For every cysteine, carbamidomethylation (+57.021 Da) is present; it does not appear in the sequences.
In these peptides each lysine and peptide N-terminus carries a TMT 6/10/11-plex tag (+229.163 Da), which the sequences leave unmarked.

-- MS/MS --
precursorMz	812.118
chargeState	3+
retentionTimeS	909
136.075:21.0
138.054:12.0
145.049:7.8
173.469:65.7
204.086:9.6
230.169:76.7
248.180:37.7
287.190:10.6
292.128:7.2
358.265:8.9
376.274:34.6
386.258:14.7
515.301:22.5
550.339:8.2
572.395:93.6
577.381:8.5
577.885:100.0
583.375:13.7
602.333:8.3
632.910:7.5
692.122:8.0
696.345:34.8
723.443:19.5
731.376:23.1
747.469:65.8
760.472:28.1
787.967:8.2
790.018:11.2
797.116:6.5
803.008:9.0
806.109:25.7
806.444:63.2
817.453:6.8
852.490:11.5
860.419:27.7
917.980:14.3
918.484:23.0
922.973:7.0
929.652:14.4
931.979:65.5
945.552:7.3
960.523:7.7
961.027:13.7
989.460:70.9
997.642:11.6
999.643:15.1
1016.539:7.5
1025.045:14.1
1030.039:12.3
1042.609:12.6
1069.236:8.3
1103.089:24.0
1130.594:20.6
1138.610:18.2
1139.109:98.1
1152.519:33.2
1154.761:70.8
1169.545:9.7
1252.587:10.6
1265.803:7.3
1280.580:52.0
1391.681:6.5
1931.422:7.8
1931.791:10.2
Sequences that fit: {"GVESEEEYQPQKPVK": 0.99}
Mods: only the fixed ones
Matched intensity: 61%
Bonds covered: 12 of 14
Annotation: y1 +K = 376.274 | y3 +PV = 572.395 | y4 +K = 929.652 | y6 +PQ = 1154.761 | y6^2 = 577.885 | y8^2 +YQ = 723.443 | y9^2 +E = 787.967 | y10^2 +E = 852.490 | y12^2 +SE = 960.523 | y13^2 +E = 1025.045 | b1 +G = 287.190 | b2 +V = 386.258 | b3 +E = 515.301 | b4 +S = 602.333 | b5 +E = 731.376 | b6 +E = 860.419 | b7 +E = 989.460 | b8 +Y = 1152.519 | b9 +Q = 1280.580 | b12^2 +PQK = 931.979 | b14^2 +PV = 1030.039 | y7-17 = 1265.803 | y13-17^2 = 1016.539 | b12-18^2 = 922.973 | a2 = 358.265 | a9 = 1252.587 | precursor-18^3 = 806.109 | precursor-17^3 = 806.444 | int YQ = 292.128 | int PQK = 583.375 | Y immonium = 136.075 | intact tag = 230.169 | y12^2+i = 961.027

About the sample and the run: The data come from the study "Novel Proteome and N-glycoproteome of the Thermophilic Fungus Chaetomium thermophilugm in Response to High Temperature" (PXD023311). Taxon: Thermochaetoides thermophila. The sample: strain: CGMCC 3.17990; material: mycelium; medium: CCM medium; time: 3 days growth; temperature: 30, 50 and 55 °C mixed in one TMT set; fraction: 9. Protein digestion was performed with trypsin. Instrument: Q Exactive Plus; fragmentation: HCD.